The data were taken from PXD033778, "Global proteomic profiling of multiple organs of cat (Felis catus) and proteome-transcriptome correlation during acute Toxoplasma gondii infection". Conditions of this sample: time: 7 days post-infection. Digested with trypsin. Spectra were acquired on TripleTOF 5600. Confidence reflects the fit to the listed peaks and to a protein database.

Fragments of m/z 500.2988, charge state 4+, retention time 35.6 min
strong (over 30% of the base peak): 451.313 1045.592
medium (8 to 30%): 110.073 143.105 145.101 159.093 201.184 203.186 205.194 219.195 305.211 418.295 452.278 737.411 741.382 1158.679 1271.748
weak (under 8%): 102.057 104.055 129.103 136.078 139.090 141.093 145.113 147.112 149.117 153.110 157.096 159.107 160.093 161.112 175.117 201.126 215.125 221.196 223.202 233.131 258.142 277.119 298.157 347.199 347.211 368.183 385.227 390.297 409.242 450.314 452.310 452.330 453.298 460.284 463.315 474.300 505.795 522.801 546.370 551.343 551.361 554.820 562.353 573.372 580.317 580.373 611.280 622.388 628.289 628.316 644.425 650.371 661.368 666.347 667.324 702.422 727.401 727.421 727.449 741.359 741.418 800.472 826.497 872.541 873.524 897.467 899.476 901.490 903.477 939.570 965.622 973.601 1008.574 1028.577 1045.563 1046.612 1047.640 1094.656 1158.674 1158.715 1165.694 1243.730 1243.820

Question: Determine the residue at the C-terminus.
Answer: Lysine (K)

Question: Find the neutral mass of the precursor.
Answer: The m/z less the proton mass (1.00728), all multiplied by 4, is 1997.166 Da.

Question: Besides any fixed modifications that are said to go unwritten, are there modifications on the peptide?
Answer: Yes. The peptide carries the following: an iTRAQ 8-plex tag on the N-terminus and an iTRAQ 8-plex tag on K11.

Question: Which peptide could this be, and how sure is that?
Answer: [iTRAQ8plex]-IQDRLDILFEK[iTRAQ8plex]
Assignment confidence: 99%

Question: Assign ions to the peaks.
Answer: intact tag = 305.211 | a1 = 390.297 | b4(2+) = 409.242 | b1 = 418.295 | y1 = 451.313 | y2-18 = 562.353 | b3 = 661.368 | y3 = 727.421 | b6-17 = 1028.577 | b6 = 1045.592 | b7 = 1158.679 | b8 = 1271.748